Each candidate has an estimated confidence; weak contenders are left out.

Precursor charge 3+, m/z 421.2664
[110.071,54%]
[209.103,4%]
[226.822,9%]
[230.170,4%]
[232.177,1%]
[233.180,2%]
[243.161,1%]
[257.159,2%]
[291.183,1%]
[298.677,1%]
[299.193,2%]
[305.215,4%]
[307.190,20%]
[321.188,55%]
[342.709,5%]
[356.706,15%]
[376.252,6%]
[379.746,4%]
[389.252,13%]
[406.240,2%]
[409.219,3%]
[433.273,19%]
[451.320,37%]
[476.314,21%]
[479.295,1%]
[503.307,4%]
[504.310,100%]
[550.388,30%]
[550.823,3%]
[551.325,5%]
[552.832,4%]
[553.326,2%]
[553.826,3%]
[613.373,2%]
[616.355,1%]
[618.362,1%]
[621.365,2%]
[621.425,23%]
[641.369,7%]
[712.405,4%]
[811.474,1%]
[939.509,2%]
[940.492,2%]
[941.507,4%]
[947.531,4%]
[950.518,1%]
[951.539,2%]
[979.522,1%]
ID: [TMTpro]-AGAHAVK[TMTpro]
How sure: 99%
Formula: C44[13C]14H98N12[15N]4O14
Theoretical neutral mass: 1260.7800 Da
Precursor error: -2.0 ppm
Intensity explained: 78%
Bonds covered: 6 of 6
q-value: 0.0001
Source protein: 3-methyl-2-oxobutanoate hydroxymethyltransferase (panB, Q6MHI3)
Observed mass: 1260.777 Da
Interpreted peaks: {"imm. H": 110.071, "int AH": 209.103, "whole tag": 305.215, "b4++": 321.188, "b5++": 356.706, "b1+": 376.252, "y4++": 379.746, "b6++": 406.240, "b2+": 433.273, "y1+": 451.320, "a3+": 476.314, "b3+": 504.310, "y2+": 550.388, "a4+": 613.373, "y3+": 621.425, "b4+": 641.369, "b5+": 712.405, "b6+": 811.474}

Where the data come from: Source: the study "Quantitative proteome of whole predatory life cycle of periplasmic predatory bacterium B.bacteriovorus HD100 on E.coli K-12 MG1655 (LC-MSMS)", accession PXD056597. The analysed material came from Bdellovibrio bacteriovorus HD100. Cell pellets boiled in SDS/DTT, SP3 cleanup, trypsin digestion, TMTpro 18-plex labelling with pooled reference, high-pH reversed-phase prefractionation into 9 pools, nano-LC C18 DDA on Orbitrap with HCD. The sample: strain: HD100 and K-12 MG1655; material: cell pellet; genotype: wild type; medium: Ca/HEPES buffer. The sample was digested using trypsin. Acquired on Orbitrap Fusion Lumos.